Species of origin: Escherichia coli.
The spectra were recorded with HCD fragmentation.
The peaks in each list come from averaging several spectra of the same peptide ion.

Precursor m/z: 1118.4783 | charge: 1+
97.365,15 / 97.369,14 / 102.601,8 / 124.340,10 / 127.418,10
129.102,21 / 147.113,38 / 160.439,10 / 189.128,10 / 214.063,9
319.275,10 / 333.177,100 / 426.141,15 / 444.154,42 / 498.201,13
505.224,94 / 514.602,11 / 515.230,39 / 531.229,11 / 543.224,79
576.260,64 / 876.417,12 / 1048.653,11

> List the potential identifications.
C[+39.9949]VSNVAGDGEK (99%)

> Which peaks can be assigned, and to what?
129.102  y1-H2O
147.113  y1
333.177  y3
444.154  b4
505.224  y5
515.230  a5
543.224  b5
576.260  y6